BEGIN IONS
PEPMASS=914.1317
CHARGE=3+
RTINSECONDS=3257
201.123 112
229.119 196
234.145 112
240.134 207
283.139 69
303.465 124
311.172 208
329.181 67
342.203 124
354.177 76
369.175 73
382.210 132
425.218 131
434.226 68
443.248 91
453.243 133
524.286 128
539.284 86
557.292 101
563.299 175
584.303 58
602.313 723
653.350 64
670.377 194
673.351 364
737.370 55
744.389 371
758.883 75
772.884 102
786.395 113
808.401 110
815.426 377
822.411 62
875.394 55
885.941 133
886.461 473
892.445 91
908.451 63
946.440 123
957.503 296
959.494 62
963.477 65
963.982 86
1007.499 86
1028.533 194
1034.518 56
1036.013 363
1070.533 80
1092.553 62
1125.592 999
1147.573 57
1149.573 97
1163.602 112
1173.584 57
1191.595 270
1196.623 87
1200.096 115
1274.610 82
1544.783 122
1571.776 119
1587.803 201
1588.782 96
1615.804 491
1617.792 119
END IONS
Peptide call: no confident match
Precursor neutral mass: 2739.373 Da

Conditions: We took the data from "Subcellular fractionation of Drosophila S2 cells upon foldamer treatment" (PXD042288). Sample from Drosophila melanogaster. Cells were separated with a subcellular protein fractionation kit with an adapted MNase step, then digested by iST with SP3. Peptides were run on nanoLC C18 with a 50-min gradient and DDA on a Q Exactive HF or Orbitrap Exploris 480. Conditions of this sample: material: cultured cells; medium: Schneider's Drosophila medium; time: 48 h. Digest: trypsin. The peptide ions were fragmented by HCD; the mass spectrometer was Q Exactive HF.